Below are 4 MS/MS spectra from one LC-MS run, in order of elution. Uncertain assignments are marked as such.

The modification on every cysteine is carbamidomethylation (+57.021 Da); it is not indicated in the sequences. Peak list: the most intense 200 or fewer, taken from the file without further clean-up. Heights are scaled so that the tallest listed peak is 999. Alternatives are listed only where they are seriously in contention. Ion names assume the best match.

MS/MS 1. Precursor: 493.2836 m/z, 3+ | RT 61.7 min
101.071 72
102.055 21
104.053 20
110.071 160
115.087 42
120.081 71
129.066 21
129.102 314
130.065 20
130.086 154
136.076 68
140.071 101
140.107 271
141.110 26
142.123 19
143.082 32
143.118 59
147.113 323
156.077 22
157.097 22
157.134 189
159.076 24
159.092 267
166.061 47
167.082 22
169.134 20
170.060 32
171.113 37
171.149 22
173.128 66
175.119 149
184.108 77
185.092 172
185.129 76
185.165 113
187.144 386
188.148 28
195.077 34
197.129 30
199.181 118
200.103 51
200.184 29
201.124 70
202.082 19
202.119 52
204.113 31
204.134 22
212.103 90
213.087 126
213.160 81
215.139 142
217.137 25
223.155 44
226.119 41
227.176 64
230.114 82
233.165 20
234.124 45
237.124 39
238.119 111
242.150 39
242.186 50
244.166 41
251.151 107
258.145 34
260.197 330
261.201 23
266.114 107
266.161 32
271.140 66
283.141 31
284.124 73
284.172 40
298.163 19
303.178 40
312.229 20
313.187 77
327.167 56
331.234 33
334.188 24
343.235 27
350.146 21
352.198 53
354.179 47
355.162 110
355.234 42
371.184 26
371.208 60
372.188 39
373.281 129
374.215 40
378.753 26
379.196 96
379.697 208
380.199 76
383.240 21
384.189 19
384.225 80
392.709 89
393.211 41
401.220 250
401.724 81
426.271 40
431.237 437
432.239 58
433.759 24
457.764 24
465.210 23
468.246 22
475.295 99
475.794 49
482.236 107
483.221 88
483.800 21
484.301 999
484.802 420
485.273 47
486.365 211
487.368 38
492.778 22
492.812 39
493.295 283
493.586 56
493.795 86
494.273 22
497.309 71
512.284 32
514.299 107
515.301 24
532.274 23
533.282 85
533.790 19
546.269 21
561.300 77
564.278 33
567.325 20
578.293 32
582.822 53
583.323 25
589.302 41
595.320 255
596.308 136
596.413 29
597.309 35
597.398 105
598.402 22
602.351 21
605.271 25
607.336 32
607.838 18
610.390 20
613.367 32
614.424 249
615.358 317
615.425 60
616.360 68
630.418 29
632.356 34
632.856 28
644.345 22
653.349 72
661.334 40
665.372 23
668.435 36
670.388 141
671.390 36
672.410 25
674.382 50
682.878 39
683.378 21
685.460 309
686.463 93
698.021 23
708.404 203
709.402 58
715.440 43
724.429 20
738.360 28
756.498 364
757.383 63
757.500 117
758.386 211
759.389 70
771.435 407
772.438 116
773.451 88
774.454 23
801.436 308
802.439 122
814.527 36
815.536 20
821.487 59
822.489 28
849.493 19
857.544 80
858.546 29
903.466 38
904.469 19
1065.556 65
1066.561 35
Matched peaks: none made
Sequence: unknown
Precursor neutral mass: 1476.829 Da

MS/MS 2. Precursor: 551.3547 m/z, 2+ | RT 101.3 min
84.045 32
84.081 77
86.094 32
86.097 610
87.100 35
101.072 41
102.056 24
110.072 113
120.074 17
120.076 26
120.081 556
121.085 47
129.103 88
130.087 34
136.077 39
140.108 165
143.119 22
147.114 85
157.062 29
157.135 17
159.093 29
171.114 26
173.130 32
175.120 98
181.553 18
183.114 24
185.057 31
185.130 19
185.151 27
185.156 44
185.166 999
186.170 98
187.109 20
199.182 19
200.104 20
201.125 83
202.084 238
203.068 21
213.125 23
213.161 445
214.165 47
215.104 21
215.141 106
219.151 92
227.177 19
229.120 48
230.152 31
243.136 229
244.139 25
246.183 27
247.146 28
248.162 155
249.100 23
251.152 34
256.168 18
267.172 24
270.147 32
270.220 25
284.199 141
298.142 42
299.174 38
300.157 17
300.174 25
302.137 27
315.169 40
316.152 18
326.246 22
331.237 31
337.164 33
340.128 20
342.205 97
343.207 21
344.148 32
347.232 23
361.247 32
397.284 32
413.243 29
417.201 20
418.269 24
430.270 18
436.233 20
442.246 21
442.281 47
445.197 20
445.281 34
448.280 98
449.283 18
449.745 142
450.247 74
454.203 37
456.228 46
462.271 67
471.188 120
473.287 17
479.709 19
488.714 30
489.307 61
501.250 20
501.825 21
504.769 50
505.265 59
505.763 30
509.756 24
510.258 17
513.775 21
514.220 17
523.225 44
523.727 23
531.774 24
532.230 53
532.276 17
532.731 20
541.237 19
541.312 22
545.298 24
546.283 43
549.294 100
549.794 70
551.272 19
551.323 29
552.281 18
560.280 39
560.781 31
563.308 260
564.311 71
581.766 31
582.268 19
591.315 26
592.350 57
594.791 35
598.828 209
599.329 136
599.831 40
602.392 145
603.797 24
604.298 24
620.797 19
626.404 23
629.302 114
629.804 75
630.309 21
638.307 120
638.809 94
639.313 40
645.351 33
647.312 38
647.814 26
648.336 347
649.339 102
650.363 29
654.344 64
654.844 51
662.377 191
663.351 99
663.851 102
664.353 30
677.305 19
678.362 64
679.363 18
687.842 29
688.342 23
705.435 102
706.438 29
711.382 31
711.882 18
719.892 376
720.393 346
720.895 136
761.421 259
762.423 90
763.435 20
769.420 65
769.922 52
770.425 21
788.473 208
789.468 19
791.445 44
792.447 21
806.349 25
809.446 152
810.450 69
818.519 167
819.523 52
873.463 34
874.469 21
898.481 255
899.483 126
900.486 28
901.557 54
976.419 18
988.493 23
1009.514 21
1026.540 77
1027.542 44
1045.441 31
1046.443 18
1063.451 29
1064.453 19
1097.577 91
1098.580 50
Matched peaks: 147.11 = y1, 331.24 = y2, 445.28 = y3, 592.35 = y4, 705.44 = y5, 818.52 = y6, 501.83 = y7^2+, 284.20 = b2, 397.28 = b3, 129.10 = y1-H2O, 130.09 = y1-NH3, 267.17 = b2-NH3, 84.08 = K-NH3 immonium, 86.10 = L/I immonium, 120.08 = F immonium, 87.10 = L/I immonium iso1, 121.09 = F immonium iso1, 706.44 = y5 iso1, 819.52 = y6 iso1
Sequence: VK(prop)ILFNK(prop)K
Match probability: 75%
Precursor neutral mass: 1100.695 Da

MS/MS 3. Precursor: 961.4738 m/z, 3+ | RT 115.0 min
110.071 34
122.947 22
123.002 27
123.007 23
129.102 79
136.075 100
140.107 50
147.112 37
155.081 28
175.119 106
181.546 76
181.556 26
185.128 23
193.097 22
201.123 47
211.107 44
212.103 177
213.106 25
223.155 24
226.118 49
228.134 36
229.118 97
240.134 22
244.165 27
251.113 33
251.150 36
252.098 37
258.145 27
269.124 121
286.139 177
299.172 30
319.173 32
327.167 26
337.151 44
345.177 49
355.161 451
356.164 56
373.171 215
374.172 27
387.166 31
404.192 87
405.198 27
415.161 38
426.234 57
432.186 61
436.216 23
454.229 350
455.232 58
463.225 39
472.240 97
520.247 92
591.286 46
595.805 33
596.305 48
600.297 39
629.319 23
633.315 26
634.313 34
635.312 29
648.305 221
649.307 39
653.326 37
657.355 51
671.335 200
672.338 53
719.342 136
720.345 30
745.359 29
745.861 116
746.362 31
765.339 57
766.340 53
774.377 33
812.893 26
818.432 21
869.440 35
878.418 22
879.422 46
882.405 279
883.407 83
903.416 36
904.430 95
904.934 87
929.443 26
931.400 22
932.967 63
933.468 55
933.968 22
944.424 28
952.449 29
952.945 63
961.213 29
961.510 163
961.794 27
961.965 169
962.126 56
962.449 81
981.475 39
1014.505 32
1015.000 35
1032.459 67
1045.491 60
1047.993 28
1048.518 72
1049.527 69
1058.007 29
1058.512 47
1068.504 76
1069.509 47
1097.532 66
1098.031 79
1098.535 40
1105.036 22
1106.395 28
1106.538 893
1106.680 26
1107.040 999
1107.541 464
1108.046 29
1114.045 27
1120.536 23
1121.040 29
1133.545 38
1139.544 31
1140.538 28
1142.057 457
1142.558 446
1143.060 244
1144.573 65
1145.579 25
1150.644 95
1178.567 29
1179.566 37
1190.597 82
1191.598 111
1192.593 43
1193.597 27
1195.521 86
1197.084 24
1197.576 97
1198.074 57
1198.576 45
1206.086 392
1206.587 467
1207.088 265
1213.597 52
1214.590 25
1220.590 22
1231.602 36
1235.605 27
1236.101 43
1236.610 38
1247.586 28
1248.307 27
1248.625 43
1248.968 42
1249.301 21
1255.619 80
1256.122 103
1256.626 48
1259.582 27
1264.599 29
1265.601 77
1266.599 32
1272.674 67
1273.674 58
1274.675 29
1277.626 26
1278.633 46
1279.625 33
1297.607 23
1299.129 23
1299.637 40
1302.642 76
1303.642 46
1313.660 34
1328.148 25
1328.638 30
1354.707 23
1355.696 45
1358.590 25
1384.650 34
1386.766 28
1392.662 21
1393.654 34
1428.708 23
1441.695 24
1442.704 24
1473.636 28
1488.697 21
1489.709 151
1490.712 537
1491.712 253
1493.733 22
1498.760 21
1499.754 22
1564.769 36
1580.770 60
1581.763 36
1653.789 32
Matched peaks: 175.12 = y1, 319.17 = y3, 463.23 = y5, 520.25 = y6, 591.29 = y7, 648.31 = y8, 719.34 = y9, 882.41 = y10, 981.48 = y11, 1068.50 = y12, 1139.54 = y13, 1297.61 = y15, 1384.65 = y16, 1580.77 = y18, 932.97 = y21^2+, 1014.51 = y22^2+, 1058.01 = y23^2+, 1106.54 = y24^2+, 1142.06 = y25^2+, 1206.09 = y26^2+, 1255.62 = y27^2+, 1299.13 = y28^2+, 229.12 = b2, 286.14 = b3, 373.17 = b4, 472.24 = b5, 600.30 = b6, 671.34 = b7, 1302.64 = b13, 1498.76 = b15, 1097.53 = y24-H2O^2+, 1133.55 = y25-NH3^2+, 1197.08 = y26-H2O^2+, 1197.58 = y26-NH3^2+, 211.11 = b2-H2O, 355.16 = b4-H2O, 454.23 = b5-H2O, 653.33 = b7-H2O, 201.12 = a2, 258.15 = a3, 345.18 = a4, 1441.70 = p^2+, 228.13 = int. VQ, 299.17 = int. VQA, 136.08 = Y immonium, 356.16 = b4-H2O iso1, 374.17 = b4 iso1, 455.23 = b5-H2O iso1, 649.31 = y8 iso1, 672.34 = b7 iso1, 720.35 = y9 iso1, 883.41 = y10 iso1, 933.47 = y21^2+ iso1, 933.97 = y21^2+ iso2, 1015.00 = y22^2+ iso1, 1058.51 = y23^2+ iso1, 1069.51 = y12 iso1, 1098.03 = y24-H2O^2+ iso1, 1098.54 = y24-H2O^2+ iso2, 1107.04 = y24^2+ iso1, 1107.54 = y24^2+ iso2, 1108.05 = y24^2+ iso3, 1140.54 = y13 iso1, 1142.56 = y25^2+ iso1, 1143.06 = y25^2+ iso2, 1198.07 = y26-NH3^2+ iso1, 1198.58 = y26-NH3^2+ iso2, 1206.59 = y26^2+ iso1, 1207.09 = y26^2+ iso2, 1256.12 = y27^2+ iso1, 1256.63 = y27^2+ iso2, 1299.64 = y28^2+ iso1, 1303.64 = b13 iso1, 1499.75 = b15 iso1, 1581.76 = y18 iso1
Sequence: (fo)-SLGSVQAPSYGARPVSSAASVYAGAGGSGSR
Match probability: 90%
Precursor neutral mass: 2881.400 Da

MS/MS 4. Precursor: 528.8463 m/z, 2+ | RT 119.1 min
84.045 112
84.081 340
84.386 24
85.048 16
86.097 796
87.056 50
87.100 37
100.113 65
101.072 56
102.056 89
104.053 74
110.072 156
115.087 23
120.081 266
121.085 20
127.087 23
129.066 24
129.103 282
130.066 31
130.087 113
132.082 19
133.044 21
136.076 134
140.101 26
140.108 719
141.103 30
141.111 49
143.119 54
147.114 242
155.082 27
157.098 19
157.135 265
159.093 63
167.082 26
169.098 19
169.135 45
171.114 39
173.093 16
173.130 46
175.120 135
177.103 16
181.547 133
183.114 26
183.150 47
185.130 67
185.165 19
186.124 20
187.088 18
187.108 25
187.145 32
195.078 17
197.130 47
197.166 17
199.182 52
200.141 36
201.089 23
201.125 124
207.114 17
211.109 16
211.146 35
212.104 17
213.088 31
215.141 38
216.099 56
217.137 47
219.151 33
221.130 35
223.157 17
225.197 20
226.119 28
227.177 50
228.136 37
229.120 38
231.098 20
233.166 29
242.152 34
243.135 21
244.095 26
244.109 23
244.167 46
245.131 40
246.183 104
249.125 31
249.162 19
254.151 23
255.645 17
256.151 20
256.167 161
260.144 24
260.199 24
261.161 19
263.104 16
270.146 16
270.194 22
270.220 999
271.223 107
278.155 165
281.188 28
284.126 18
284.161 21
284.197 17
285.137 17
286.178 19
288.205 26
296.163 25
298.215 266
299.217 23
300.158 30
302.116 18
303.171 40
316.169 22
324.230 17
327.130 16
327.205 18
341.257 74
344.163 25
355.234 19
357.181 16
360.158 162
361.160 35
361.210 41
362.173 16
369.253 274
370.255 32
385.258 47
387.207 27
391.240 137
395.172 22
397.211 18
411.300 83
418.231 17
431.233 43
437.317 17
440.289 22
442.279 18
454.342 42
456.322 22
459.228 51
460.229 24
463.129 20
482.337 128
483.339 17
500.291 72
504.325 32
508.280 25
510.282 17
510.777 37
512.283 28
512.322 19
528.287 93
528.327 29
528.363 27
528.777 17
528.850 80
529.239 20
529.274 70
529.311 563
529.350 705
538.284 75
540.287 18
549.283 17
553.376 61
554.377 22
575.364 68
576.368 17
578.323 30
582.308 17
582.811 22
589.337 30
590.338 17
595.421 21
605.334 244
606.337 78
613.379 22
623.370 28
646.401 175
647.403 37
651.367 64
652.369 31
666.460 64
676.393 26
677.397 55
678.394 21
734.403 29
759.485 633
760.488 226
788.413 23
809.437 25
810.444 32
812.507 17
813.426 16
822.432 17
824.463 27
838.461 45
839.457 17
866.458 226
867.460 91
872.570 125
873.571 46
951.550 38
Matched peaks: 147.11 = y1, 278.16 = y2, 391.24 = y3, 504.33 = y4, 575.36 = y5, 646.40 = y6, 759.49 = y7, 872.57 = y8, 298.22 = b2, 411.30 = b3, 482.34 = b4, 553.38 = b5, 666.46 = b6, 129.10 = y1-H2O, 130.09 = y1-NH3, 260.14 = y2-H2O, 281.19 = b2-NH3, 157.14 = a1, 270.22 = a2, 454.34 = a4, 528.85 = p^2+, 185.13 = int. LA, 199.18 = int. IL-CO, 227.18 = int. IL, 256.17 = int. LAA, 369.25 = int. ILAA, 84.08 = K-NH3 immonium, 86.10 = L/I immonium, 104.05 = M immonium, 87.10 = L/I immonium iso1, 271.22 = a2 iso1, 299.22 = b2 iso1, 370.26 = int. ILAA iso1, 483.34 = b4 iso1, 554.38 = b5 iso1, 576.37 = y5 iso1, 647.40 = y6 iso1, 760.49 = y7 iso1, 873.57 = y8 iso1
Sequence: K(prop)ILAAIIMK
Match probability: 85%
Precursor neutral mass: 1055.678 Da

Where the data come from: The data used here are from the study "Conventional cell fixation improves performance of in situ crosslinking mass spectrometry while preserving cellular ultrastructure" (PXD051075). The study covers Escherichia coli and Homo sapiens. Recorded for this sample: strain: A549; material: cells; treatment: 4% formaldehyde fixation; dose: 1 mM labeling reagent; time: 30 min labeling; medium: Ham's F-12K with 10% FBS. Digested with trypsin. Fragmentation was carried out by HCD, with Orbitrap Eclipse as the instrument.